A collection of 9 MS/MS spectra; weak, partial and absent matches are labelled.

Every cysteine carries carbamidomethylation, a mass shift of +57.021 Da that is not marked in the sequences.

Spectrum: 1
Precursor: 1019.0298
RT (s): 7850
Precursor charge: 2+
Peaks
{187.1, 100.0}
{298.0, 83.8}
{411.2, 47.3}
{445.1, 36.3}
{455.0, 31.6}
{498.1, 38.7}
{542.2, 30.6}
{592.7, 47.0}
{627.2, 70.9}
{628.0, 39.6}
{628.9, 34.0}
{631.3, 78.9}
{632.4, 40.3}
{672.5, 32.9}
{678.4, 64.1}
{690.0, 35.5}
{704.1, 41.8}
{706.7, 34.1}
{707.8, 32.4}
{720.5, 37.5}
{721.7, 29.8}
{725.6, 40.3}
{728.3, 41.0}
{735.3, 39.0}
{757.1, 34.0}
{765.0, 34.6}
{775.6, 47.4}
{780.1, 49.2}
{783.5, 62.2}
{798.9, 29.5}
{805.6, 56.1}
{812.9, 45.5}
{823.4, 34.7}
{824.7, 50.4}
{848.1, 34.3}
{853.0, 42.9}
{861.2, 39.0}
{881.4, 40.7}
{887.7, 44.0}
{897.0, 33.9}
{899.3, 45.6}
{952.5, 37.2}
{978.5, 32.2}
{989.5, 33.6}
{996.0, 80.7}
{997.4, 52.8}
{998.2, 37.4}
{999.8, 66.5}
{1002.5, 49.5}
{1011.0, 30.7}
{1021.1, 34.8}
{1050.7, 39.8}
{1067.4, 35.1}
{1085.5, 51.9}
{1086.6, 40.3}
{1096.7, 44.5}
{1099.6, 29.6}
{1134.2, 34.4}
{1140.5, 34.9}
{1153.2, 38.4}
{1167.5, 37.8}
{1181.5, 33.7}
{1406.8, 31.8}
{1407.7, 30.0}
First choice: AILLPDLSEPNNEPLFSPA
P(correct): 75%
Fragment matches:
y2: 187.1
b4: 411.2
y6: 631.3
y6 M+1: 632.4
b8: 823.4
b9: 952.5
y10: 1085.5
y10 M+1: 1086.6
b13: 1406.8
b13 M+1: 1407.7

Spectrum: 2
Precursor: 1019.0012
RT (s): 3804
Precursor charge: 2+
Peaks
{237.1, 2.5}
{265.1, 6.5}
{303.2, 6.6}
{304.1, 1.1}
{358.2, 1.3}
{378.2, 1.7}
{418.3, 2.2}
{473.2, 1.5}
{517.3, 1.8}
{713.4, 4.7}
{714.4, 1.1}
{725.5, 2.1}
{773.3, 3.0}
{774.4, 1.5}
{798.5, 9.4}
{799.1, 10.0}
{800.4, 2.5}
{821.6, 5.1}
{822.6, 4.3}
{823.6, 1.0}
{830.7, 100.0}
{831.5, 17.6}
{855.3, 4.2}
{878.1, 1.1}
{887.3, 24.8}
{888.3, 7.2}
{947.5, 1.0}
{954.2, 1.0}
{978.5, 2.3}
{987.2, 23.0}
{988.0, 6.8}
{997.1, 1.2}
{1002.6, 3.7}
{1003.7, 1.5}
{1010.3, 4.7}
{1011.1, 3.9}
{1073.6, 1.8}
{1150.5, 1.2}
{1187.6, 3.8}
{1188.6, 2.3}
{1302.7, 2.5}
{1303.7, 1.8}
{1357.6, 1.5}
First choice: TYIPLM(ox)DNADSSPVVDKR
P(correct): 99%
Fragment matches:
a2: 237.1
b2: 265.1
y2: 303.2
b3: 378.2
y3: 418.3
y4: 517.3
y6: 713.4
y6 M+1: 714.4
y13++: 725.5
y7: 800.4
y15++: 830.7
y16++: 887.3
y9: 1002.6
y9 M+1: 1003.7
b10: 1150.5
y11: 1187.6
y11 M+1: 1188.6
y12: 1302.7
y12 M+1: 1303.7

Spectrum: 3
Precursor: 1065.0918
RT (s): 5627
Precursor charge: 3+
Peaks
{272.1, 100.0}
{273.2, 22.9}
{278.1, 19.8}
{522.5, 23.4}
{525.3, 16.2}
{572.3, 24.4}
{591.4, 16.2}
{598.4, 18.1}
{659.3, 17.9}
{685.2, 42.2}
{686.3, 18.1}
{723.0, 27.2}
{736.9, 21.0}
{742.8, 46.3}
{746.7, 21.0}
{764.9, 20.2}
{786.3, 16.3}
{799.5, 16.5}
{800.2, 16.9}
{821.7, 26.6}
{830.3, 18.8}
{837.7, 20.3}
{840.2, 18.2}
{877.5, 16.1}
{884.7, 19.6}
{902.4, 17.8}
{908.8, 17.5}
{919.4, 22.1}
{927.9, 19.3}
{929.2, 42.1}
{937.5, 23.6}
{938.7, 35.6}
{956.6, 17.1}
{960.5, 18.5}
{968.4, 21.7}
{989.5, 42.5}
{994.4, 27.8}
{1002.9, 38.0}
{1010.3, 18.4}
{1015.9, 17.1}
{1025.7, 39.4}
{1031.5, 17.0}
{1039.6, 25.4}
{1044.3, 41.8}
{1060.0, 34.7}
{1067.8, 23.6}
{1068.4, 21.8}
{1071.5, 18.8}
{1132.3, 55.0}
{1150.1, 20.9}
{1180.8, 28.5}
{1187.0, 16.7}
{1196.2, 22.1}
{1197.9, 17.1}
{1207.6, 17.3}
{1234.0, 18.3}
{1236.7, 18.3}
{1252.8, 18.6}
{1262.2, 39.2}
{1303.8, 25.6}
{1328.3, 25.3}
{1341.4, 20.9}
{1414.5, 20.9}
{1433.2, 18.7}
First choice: ENEN(deam)GEEEEEEAEFGEEDLFHQQGDPR
P(correct): 30%
Close rivals: ENENGEEEEEEAEFGEEDLFHQ(deam)QGDPR - 25%; EN(deam)ENGEEEEEEAEFGEEDLFHQQGDPR - 10%
Fragment matches for the first candidate:
y2: 272.1
y5: 572.3
b7-NH3: 786.3
y15++: 902.4
y17++: 1002.9
b9-NH3: 1044.3
y20++: 1196.2

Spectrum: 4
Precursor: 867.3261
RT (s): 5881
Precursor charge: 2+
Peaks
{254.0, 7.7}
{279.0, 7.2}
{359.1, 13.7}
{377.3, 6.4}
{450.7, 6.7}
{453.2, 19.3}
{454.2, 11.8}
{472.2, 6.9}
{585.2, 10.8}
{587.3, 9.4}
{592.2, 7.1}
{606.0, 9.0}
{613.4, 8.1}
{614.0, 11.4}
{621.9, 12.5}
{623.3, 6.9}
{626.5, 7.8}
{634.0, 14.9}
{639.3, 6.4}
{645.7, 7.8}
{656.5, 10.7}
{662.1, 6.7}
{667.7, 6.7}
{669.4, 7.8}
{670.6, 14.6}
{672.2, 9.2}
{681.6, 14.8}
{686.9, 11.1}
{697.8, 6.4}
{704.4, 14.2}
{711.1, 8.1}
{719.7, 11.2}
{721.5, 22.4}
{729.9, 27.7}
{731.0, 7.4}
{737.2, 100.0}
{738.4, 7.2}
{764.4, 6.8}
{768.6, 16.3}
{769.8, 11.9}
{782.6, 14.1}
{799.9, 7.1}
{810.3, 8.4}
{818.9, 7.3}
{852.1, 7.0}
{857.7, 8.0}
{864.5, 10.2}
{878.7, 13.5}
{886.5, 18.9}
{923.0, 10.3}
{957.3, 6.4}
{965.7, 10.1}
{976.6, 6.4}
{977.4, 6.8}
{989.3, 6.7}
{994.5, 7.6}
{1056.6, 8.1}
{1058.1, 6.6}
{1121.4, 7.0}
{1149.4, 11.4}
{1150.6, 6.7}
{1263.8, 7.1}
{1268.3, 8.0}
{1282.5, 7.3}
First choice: DGGELLCCDTCPSSY
P(correct): 90%
Fragment matches:
b4: 359.1
y4: 453.2
b5: 472.2
b6: 585.2
y5: 613.4
y8: 989.3
b10: 1121.4
y9: 1149.4
y9 M+1: 1150.6

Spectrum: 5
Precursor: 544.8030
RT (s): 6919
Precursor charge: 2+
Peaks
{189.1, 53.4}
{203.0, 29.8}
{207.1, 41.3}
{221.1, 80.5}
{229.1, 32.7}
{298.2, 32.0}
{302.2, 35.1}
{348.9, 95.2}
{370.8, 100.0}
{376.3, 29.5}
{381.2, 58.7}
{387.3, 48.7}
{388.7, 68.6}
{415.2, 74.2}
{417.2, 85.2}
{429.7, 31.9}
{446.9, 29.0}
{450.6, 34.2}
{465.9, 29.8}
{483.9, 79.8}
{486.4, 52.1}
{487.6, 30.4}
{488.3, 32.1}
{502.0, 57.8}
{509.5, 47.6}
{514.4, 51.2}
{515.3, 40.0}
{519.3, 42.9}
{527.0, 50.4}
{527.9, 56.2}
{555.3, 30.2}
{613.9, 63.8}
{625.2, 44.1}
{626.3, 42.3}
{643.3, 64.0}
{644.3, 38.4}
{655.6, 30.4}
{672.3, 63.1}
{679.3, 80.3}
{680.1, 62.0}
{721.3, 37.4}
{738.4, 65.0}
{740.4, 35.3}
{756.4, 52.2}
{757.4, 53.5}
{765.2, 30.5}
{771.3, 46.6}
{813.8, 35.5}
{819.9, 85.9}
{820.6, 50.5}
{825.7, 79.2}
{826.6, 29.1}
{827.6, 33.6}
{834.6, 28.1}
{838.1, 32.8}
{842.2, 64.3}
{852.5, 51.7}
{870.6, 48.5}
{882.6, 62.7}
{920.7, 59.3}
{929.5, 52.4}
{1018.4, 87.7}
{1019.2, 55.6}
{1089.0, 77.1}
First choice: GPFLVSAPLST
P(correct): 75%
Fragment matches:
y2: 207.1
b3: 302.2
b4: 415.2
y4: 417.2
y5: 488.3
b5: 514.4
b7: 672.3
b9: 882.6

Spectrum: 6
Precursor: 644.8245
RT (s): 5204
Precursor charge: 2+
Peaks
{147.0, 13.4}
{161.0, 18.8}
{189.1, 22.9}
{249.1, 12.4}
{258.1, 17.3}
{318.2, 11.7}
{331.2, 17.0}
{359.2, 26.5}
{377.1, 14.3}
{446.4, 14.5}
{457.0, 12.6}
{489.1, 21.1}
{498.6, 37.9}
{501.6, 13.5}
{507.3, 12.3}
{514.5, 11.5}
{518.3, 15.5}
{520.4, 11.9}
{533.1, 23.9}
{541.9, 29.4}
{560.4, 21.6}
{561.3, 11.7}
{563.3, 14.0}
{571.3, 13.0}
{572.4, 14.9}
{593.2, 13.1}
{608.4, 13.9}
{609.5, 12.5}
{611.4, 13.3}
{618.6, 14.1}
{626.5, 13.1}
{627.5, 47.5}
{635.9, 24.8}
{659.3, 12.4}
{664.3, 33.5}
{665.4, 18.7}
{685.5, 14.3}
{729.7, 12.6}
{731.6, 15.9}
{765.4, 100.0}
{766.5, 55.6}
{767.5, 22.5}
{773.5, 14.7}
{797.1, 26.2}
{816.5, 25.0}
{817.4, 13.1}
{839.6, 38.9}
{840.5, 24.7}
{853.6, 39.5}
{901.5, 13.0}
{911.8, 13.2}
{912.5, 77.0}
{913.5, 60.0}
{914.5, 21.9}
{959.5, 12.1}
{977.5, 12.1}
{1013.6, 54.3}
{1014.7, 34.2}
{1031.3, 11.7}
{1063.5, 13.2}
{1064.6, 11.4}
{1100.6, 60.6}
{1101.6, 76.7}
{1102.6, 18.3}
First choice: TSSTFTFADLAK
P(correct): 99%
Fragment matches:
y1: 147.0
b2: 189.1
b3-H2O: 258.1
y3: 331.2
b4-H2O: 359.2
b4: 377.1
y4: 446.4
y8++: 457.0
precursor-H2O++: 635.9
y6: 664.3
y6 M+1: 665.4
y7: 765.4
y7 M+1: 766.5
y8: 912.5
y9: 1013.6
y9 M+1: 1014.7
y10: 1100.6

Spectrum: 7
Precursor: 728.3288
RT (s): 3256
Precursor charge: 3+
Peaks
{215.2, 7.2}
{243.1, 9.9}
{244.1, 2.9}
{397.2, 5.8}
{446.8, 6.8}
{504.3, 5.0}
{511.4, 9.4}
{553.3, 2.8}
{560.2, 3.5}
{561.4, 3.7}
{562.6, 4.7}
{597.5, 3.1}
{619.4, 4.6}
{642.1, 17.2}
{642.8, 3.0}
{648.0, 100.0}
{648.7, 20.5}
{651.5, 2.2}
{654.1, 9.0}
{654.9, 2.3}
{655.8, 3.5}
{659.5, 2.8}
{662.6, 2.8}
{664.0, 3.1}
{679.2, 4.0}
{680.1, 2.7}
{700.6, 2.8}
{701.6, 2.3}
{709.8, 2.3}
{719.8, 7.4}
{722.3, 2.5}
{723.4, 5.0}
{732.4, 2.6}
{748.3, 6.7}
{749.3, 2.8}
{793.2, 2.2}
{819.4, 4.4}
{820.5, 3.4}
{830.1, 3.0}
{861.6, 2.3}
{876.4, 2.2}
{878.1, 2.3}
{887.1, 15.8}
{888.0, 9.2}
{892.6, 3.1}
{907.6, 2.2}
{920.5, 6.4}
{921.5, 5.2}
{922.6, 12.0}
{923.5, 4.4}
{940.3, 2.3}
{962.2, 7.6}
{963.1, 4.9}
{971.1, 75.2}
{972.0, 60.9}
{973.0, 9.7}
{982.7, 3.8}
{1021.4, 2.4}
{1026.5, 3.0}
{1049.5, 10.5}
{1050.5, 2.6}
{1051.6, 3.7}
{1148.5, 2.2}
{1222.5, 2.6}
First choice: LEPANEEHN(deam)VETAEDSEIR
P(correct): 55%
Close rivals: LEPAN(deam)EEHNVETAEDSEIR - 35%
Fragment matches for the first candidate:
a2: 215.2
b2: 243.1
y4: 504.3
y5: 619.4
y17-NH3+++ or y17-H2O+++: 642.1
y17+++: 648.0
b6: 654.1
y6: 748.3
y6 M+1: 749.3
y7: 819.4
y14++: 830.1
y15++: 887.1
y16++: 922.6
y17++: 971.1
y9: 1049.5
y9 M+1: 1050.5
y10: 1148.5

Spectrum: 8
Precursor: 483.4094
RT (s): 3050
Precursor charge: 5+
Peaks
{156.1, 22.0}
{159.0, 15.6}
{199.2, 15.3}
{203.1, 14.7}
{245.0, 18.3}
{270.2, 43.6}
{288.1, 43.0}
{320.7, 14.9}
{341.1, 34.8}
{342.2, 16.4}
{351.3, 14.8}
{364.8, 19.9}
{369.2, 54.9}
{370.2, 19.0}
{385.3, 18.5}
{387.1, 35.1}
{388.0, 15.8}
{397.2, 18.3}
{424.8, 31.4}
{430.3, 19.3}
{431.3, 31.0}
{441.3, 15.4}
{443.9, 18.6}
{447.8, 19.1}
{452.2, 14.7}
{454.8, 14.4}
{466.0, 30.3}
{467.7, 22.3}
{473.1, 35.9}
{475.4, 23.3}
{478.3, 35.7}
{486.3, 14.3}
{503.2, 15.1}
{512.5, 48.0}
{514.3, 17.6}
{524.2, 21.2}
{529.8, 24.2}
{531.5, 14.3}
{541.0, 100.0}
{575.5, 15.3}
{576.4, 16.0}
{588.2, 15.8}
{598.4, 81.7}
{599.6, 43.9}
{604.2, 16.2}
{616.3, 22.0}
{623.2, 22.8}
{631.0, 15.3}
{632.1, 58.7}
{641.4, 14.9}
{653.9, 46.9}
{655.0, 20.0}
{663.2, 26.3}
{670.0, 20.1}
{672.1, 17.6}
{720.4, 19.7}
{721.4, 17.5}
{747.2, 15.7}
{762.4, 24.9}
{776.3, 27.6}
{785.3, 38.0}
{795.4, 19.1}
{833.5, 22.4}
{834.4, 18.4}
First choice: SVTVVEDDEDEDGDDLLHHHH
P(correct): 99%
Fragment matches:
y1: 156.1
a2: 159.0
b3-H2O: 270.2
b3: 288.1
b4-H2O: 369.2
b4-H2O M+1: 370.2
b4: 387.1
y3: 430.3
y7++: 454.8
b5: 486.3
y8++: 512.5
y10++: 598.4
y12++: 720.4
y13++: 785.3

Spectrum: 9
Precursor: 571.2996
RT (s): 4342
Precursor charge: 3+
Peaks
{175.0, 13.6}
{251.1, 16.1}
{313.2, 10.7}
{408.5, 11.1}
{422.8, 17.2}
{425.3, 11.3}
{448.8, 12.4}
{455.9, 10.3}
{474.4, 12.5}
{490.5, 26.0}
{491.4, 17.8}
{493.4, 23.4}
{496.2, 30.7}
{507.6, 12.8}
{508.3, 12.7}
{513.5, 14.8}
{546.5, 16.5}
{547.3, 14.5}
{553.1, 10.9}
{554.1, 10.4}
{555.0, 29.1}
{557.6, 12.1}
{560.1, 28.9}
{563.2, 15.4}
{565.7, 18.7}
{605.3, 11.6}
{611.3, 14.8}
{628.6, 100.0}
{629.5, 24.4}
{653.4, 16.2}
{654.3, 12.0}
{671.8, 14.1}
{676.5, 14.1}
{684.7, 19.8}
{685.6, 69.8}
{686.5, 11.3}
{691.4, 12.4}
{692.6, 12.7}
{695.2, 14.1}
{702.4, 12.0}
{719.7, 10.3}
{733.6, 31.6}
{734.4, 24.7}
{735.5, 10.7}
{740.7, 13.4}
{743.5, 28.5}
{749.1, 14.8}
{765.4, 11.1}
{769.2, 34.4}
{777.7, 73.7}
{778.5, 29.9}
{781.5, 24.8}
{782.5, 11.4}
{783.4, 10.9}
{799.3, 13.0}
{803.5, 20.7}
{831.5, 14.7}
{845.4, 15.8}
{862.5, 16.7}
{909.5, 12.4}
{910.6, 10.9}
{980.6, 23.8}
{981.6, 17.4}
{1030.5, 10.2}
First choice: GTGQLFQAQQDLLHR
P(correct): 99%
Fragment matches:
y1: 175.0
y3: 425.3
y9++: 555.0
y10++: 628.6
y5: 653.4
y12++: 749.1
y13++: 777.7
y6: 781.5
y6 M+1: 782.5
b8: 803.5
y7: 909.5
y8: 980.6
y8 M+1: 981.6

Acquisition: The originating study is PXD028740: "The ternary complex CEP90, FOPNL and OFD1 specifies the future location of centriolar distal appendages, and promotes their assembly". Origin (species): Homo sapiens. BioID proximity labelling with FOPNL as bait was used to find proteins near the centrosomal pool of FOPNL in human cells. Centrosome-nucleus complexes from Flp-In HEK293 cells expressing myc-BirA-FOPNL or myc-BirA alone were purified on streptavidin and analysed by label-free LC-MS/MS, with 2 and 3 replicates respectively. The sample: strain: HEK293 Flp-In T-REx; material: centrosome-nucleus complexes; extract: streptavidin pull-down (BioID). The protease here was trypsin. Acquisition details: instrument Orbitrap Fusion, fragmentation CID. Low-resolution MS/MS; allow 0.5 m/z on fragment masses.